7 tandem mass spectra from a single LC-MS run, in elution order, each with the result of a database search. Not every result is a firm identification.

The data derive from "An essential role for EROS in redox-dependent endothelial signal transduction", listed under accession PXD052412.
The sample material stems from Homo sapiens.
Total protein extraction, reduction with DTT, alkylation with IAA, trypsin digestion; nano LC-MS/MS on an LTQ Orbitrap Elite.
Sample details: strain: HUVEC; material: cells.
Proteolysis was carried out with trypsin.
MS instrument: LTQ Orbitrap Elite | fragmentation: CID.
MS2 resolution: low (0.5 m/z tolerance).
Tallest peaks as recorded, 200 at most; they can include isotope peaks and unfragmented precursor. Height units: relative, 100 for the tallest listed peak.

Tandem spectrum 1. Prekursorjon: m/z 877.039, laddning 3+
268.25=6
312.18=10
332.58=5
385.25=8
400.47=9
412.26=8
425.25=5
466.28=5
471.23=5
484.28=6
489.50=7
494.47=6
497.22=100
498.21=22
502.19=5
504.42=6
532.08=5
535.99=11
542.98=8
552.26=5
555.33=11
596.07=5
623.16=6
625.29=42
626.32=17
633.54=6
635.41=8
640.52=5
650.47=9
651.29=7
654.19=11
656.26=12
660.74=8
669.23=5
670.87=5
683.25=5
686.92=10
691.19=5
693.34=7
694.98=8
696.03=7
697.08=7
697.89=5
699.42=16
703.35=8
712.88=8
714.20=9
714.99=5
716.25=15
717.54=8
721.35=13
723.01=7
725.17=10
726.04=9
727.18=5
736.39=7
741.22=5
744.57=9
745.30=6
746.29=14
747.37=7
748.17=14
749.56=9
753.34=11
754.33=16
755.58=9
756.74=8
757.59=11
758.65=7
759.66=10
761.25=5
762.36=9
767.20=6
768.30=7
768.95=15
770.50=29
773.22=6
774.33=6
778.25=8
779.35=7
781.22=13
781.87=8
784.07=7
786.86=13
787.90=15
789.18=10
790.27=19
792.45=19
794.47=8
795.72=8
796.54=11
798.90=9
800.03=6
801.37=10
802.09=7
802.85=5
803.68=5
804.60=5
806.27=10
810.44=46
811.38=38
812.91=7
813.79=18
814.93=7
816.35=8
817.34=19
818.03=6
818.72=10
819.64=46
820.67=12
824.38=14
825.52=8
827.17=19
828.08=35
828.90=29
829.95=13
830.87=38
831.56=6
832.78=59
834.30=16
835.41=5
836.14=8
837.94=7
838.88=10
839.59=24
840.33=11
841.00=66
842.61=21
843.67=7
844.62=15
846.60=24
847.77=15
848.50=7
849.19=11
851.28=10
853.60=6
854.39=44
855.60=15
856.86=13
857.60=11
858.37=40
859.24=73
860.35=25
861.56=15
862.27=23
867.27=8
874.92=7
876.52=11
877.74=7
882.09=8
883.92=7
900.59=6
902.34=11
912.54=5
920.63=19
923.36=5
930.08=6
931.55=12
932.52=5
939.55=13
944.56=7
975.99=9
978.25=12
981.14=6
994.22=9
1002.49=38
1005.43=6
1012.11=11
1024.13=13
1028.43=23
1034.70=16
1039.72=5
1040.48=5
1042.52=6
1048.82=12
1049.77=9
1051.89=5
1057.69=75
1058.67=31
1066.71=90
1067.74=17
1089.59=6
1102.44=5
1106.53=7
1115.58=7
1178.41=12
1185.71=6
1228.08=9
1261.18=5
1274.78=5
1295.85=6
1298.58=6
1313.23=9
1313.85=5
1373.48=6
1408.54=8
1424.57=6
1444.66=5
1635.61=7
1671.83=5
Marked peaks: 497.22: y4 | 754.33: y6 | 939.55: y8 | 1040.48: y9 | 792.45: y14²⁺ | 856.86: y15²⁺ | 789.18: b7 | 1002.49: b18²⁺ | 1066.71: b19²⁺ | 1228.08: b22²⁺ | 656.26: b6-H2O | 1028.43: b9-H2O | 498.21: y4+i
Best match: EDGNEEDKENQGDETQGQQ(+0.98)PPQR
Match probability: 0.45
Other candidates: EDGNEEDKENQGDETQGQ(+0.98)QPPQR - 0.25; EDGNEEDKENQGDETQ(+0.98)GQQPPQR - 0.05; EDGNEEDKENQGDETQGQQPPQ(+0.98)R - 0.05
Protein: Y-box-binding protein 1 (YBX1, P67809)
Position in protein: 257-279

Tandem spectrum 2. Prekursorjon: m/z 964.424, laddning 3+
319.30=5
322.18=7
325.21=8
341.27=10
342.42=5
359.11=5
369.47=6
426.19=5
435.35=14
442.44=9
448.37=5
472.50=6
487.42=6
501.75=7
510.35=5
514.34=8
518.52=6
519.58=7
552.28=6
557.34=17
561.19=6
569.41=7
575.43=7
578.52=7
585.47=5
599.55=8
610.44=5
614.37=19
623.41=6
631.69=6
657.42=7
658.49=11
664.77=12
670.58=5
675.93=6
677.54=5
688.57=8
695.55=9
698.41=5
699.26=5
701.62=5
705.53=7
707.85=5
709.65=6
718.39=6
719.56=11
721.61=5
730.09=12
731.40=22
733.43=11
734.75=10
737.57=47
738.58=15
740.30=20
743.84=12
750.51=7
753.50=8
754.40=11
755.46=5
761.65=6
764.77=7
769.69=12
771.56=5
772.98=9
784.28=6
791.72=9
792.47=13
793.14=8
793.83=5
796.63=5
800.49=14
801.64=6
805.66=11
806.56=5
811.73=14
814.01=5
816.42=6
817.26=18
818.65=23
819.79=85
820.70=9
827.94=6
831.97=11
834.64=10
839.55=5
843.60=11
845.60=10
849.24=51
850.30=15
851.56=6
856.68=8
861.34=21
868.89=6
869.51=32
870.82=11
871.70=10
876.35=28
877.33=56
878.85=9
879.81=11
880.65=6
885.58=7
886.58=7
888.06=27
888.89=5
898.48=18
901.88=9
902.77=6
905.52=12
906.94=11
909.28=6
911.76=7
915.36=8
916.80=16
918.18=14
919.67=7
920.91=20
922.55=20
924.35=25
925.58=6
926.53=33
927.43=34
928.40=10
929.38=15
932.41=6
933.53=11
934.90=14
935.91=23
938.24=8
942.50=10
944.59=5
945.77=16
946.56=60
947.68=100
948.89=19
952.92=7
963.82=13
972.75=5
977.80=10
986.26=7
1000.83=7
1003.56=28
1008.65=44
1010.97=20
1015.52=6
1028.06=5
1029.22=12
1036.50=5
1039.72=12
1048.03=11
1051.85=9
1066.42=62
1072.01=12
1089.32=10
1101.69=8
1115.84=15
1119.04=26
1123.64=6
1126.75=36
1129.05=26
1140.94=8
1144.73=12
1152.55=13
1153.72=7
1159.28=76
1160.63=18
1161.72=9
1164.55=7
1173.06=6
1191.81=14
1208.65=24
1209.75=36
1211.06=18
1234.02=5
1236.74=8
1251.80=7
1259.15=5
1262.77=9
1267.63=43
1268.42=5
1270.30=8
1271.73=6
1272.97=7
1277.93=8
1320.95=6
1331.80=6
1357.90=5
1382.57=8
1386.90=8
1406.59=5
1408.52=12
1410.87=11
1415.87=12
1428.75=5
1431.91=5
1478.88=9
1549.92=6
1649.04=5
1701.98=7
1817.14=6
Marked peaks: 514.34: y4 | 869.51: y8 | 435.35: y8²⁺ | 614.37: y12²⁺ | 771.56: y15²⁺ | 819.79: y16²⁺ | 877.33: y17²⁺ | 927.43: y18²⁺ | 1008.65: y19²⁺ | 1066.42: y20²⁺ | 1159.28: y21²⁺ | 1209.75: y22²⁺ | 1267.63: y23²⁺ | 845.60: y23³⁺ | 861.34: b15²⁺ | 1089.32: b20²⁺ | 754.40: y7-H2O | 1152.55: y11-H2O | 1153.72: y11-H2O+i
Best match: NDQDTWDYTNPNLSGQ(+0.98)GDPGSNPNKR
Match probability: 0.35
Other candidates: NDQDTWDYTNPN(+0.98)LSGQGDPGSNPNKR - 0.25; NDQDTWDYTN(+0.98)PNLSGQGDPGSNPNKR - 0.15; NDQDTWDYTNPNLSGQGDPGSN(+0.98)PNKR - 0.05

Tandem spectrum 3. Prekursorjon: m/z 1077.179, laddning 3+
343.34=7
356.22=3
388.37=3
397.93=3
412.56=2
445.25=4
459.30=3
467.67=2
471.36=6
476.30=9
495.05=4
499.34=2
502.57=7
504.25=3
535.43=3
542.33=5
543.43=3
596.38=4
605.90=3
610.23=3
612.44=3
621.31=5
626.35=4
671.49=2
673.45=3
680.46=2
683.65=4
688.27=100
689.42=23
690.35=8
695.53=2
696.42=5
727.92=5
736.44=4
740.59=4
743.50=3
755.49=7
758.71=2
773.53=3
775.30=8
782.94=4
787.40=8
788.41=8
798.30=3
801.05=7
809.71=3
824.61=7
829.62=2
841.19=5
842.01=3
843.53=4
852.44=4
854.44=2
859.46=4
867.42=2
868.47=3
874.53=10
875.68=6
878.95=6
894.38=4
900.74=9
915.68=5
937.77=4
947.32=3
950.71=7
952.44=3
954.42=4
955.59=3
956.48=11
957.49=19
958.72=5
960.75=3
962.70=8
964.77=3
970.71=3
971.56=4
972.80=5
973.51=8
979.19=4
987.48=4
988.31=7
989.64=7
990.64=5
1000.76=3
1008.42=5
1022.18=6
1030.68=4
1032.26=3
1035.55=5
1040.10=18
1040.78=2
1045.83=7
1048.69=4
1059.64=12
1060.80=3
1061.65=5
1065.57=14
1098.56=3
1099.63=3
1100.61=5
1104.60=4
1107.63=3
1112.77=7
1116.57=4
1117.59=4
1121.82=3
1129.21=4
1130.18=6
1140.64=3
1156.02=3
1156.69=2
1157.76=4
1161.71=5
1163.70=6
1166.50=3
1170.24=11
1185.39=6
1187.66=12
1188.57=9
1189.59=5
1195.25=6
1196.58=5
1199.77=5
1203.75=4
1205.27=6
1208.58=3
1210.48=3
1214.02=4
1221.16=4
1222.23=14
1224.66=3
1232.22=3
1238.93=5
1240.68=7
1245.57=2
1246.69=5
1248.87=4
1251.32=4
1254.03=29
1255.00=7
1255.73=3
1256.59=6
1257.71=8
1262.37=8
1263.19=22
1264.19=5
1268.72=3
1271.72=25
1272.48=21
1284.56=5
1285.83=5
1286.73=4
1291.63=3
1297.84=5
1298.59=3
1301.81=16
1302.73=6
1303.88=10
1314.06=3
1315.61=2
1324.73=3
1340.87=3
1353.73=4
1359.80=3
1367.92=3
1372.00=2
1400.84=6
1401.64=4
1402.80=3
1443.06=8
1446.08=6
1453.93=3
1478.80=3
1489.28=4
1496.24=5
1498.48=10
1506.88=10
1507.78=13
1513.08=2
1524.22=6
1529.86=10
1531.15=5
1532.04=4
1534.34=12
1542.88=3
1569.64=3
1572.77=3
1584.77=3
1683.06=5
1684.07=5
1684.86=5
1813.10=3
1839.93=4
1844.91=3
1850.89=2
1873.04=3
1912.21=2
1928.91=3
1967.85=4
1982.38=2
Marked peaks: 476.30: y4 | 688.27: y6 | 787.40: y7 | 874.53: y8 | 1116.57: y10 | 1187.66: y11 | 1301.81: y12 | 1400.84: y13 | 1529.86: y14 | 859.46: b7 | 689.42: y6+i | 875.68: y8+i | 1188.57: y11+i | 1302.73: y12+i | 1401.64: y13+i
Best match: QKQEEESLGQVTDQVEVNAQNSVPDEEAK at M+1
Match probability: 0.40
Other candidates: QKQ(+0.98)EEESLGQVTDQVEVNAQNSVPDEEAK - 0.25; Q(+0.98)KQEEESLGQVTDQVEVNAQNSVPDEEAK - 0.15

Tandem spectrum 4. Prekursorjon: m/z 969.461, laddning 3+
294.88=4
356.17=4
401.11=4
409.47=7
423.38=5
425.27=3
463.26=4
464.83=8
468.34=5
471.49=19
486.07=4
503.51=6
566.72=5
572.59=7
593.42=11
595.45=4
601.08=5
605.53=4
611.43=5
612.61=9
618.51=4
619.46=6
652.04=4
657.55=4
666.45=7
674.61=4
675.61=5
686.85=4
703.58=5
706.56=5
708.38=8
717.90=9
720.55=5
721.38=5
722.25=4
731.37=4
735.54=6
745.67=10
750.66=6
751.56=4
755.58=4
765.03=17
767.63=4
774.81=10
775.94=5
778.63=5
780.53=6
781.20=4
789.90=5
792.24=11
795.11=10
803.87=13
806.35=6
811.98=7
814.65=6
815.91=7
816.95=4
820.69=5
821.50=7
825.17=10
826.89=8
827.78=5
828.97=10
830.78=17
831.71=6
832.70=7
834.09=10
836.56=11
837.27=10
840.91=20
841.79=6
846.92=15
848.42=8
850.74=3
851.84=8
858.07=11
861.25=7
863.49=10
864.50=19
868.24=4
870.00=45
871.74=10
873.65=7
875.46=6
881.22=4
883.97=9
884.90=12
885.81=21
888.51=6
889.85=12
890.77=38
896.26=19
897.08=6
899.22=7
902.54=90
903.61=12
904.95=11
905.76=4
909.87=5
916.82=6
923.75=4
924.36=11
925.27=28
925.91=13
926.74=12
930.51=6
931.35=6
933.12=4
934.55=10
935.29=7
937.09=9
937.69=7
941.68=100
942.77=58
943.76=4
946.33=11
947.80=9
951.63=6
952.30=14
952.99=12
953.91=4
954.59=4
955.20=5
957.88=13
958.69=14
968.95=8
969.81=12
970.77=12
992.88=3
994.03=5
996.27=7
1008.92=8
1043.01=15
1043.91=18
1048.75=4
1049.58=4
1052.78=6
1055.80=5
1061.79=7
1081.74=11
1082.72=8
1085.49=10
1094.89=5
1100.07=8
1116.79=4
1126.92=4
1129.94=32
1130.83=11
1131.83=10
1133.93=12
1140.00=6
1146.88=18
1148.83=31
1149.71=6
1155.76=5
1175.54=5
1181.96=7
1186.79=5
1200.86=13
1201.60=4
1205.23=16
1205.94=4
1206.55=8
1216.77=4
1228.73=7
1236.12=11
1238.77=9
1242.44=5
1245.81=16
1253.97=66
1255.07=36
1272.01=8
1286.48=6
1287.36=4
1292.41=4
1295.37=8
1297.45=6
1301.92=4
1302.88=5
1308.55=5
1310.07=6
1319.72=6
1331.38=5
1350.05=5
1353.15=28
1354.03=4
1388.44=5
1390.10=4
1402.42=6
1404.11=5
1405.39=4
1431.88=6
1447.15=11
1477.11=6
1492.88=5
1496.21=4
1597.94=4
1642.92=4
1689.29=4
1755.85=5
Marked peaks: 674.61: y5 | 745.67: y6 | 941.68: y8 | 471.49: y8²⁺ | 1043.01: y9 | 1129.94: y10 | 1200.86: y11 | 1301.92: y12 | 1148.83: y21²⁺ | 1253.97: y23²⁺ | 836.56: y23³⁺ | 902.54: y25³⁺ | 1431.88: b13 | 889.85: b17²⁺ | 1081.74: b21²⁺ | 1245.81: b24²⁺ | 947.80: b9-H2O | 924.36: b18-H2O²⁺ | 937.09: precursor-H3PO4³⁺ | 942.77: y8+i | 1130.83: y10+i
Best match: MAPTPIPTRS(+79.97)PSDSSTASTPVAEQIER
Match probability: 0.50
Other candidates: MAPTPIPTRSPSDS(+79.97)STASTPVAEQIER - 0.15; MAPTPIPTRSPS(+79.97)DSSTASTPVAEQIER - 0.15; MAPTPIPTRSPSDSS(+79.97)TASTPVAEQIER - 0.10
Protein: Drebrin (DBN1, Q16643)
Position in protein: 328-354

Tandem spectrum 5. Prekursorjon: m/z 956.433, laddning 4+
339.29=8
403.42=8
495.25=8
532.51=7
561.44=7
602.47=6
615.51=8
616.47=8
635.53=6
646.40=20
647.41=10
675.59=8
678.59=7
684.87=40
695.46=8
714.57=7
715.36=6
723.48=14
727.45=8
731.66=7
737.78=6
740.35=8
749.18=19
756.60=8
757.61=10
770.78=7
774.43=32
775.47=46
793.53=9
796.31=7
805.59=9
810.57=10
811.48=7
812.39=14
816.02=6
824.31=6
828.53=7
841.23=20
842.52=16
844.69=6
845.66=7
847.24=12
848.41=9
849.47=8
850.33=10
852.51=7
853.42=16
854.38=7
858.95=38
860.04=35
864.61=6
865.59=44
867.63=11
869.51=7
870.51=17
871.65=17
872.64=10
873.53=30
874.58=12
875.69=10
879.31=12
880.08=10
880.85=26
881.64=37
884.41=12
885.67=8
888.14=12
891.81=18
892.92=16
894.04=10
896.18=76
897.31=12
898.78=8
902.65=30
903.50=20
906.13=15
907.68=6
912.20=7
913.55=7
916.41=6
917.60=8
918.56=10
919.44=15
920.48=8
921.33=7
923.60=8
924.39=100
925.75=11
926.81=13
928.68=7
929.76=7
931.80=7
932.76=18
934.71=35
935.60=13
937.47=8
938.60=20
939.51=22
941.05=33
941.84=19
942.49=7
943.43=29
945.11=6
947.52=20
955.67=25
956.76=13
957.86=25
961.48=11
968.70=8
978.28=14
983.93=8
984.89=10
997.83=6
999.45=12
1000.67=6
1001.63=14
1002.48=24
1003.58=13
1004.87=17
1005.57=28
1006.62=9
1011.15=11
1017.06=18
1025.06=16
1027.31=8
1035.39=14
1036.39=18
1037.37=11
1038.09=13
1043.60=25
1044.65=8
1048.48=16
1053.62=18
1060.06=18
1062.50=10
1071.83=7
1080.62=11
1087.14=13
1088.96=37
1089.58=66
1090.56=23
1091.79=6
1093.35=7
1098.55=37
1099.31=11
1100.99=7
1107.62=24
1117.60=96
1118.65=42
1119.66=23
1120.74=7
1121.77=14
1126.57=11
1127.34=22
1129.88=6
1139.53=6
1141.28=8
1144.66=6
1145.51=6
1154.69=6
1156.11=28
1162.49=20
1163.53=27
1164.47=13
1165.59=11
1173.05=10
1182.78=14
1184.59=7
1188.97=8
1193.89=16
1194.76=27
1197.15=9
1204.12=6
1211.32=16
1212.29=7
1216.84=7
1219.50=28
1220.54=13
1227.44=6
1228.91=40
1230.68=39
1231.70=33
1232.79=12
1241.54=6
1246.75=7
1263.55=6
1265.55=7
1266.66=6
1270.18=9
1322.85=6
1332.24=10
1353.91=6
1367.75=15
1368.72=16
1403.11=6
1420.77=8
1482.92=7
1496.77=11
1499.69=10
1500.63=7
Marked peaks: 403.42: y3 | 646.40: y5 | 774.43: y6 | 873.53: y7 | 1002.48: y8 | 1117.60: y9 | 1230.68: y10 | 1367.75: y11 | 1496.77: y12 | 775.47: y19³⁺ | 1270.18: y21²⁺ | 1088.96: y28³⁺ | 695.46: b6 | 938.60: b9 | 1053.62: b10 | 1499.69: b14 | 1163.53: b21²⁺ | 902.65: b24³⁺ | 941.05: b25³⁺ | 1265.55: b12-H2O | 647.41: y5+i | 874.58: y7+i | 1003.58: y8+i | 1118.65: y9+i | 1231.70: y10+i | 1266.66: b12-H2O+i | 1368.72: y11+i | 1500.63: b14+i
Best match: ELNSNHDGADETSEKEQQEAIEHIDEVQNEIDR at M+1
Match probability: 0.40
Other candidates: ELNSNHDGADETSEKEQ(+0.98)QEAIEHIDEVQNEIDR - 0.20; ELNSNHDGADETSEKEQQEAIEHIDEVQ(+0.98)NEIDR - 0.10; ELNSNHDGADETSEKEQQEAIEHIDEVQN(+0.98)EIDR - 0.05

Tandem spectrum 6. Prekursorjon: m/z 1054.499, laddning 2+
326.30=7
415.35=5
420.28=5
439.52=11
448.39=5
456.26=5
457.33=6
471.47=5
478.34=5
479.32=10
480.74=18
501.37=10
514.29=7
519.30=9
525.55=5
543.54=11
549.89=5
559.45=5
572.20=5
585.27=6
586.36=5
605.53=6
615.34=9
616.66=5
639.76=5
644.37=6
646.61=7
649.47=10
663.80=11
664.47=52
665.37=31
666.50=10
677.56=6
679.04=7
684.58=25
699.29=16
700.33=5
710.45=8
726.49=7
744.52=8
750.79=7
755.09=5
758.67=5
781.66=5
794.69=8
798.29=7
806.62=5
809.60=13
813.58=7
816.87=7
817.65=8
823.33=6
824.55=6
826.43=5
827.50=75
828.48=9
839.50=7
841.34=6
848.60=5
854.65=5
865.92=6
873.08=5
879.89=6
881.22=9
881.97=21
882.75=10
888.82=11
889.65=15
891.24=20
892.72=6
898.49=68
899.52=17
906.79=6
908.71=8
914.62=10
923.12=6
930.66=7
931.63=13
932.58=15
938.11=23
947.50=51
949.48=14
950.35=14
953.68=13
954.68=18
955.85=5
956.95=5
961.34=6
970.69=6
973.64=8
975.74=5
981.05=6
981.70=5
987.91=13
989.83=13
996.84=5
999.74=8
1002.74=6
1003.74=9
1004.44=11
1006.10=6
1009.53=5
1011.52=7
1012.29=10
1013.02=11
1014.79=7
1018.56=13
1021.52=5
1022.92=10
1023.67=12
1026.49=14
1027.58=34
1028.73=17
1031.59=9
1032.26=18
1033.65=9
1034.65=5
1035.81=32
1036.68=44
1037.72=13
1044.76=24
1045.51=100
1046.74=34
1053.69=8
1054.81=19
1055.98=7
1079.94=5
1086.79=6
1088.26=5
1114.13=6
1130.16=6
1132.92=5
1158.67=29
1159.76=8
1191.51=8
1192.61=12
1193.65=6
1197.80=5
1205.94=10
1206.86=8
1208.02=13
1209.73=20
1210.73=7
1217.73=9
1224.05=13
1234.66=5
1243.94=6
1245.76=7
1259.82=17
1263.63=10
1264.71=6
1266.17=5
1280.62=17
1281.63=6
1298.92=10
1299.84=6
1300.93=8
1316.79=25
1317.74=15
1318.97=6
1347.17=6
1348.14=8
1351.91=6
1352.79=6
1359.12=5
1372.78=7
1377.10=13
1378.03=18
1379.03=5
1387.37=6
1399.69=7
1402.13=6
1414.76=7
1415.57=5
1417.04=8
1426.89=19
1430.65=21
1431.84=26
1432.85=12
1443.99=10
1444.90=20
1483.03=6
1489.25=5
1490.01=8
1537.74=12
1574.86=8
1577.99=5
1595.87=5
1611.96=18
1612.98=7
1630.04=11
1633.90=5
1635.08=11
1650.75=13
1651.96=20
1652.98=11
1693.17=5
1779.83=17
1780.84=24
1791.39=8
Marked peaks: 479.32: y5 | 664.47: y7 | 827.50: y8 | 898.49: y9 | 1158.67: y11 | 1259.82: y12 | 1316.79: y13 | 1430.65: y14 | 1650.75: y16 | 1779.83: y17 | 457.33: b4 | 514.29: b5 | 848.60: b8 | 949.48: b9 | 1209.73: b11 | 1280.62: b12 | 931.63: b9-H2O | 932.58: b9-NH3 | 1192.61: b11-NH3 | 1263.63: b12-NH3 | 649.47: a6 | 828.48: y8+i | 899.52: y9+i | 1159.76: y11+i | 1193.65: b11-NH3+i | 1210.73: b11+i | 1264.71: b12-NH3+i | 1281.63: b12+i | 1317.74: y13+i
Best match: DVLEGYNGTIFAYGQTSSGK at M+1
Match probability: 0.70
Other candidates: DVLEGYN(+0.98)GTIFAYGQTSSGK - 0.20

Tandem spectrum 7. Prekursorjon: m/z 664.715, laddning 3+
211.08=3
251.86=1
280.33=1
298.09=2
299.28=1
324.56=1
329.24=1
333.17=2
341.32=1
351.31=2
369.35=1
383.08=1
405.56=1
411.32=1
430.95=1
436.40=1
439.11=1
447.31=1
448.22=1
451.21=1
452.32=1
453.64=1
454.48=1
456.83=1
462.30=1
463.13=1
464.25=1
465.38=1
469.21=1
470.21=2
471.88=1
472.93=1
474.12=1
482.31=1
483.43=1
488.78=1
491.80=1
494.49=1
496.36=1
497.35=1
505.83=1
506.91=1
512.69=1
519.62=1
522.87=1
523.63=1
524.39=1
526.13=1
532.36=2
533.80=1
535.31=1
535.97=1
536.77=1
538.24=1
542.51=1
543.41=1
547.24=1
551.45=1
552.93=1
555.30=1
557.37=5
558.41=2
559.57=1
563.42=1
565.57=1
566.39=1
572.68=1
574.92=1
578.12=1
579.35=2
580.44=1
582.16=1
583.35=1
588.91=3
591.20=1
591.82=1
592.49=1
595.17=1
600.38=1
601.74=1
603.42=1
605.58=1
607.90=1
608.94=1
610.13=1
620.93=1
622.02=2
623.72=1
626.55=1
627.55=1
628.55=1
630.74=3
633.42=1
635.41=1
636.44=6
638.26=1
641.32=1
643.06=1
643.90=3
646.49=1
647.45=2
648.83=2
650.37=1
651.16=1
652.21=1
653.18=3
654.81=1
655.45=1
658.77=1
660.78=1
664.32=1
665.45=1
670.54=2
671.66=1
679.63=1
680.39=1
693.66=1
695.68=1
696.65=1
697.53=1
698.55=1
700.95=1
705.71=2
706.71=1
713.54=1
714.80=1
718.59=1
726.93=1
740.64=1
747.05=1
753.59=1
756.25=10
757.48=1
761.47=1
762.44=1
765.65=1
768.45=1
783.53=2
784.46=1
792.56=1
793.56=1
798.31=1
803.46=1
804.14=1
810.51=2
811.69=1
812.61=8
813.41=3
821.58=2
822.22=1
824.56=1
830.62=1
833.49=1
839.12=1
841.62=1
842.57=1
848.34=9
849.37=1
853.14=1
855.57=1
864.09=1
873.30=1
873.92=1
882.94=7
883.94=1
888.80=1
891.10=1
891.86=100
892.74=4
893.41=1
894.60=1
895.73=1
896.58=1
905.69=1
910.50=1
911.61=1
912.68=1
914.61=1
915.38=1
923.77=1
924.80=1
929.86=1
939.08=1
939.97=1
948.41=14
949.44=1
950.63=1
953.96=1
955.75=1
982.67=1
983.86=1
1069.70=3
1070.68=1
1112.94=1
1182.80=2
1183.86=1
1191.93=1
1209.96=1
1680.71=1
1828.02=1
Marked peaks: 333.17: y2 | 557.37: y4 | 783.53: y6 | 1069.70: y9 | 705.71: y12²⁺ | 756.25: y13²⁺ | 812.61: y14²⁺ | 848.34: y15²⁺ | 891.86: y16²⁺ | 948.41: y17²⁺ | 211.08: b2 | 653.18: b13-H2O²⁺ | 821.58: b16-H2O²⁺ | 558.41: y4+i | 784.46: y6+i | 1070.68: y9+i
Best match: PLSALTNILSAQLISHWK
Match probability: 0.99
Other candidates: none in contention
Modifications: none
Monoisotopic mass: 1991.1204 Da
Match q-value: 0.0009
Protein: Plasminogen activator inhibitor 1 (SERPINE1, P05121)
Position in protein: 269-286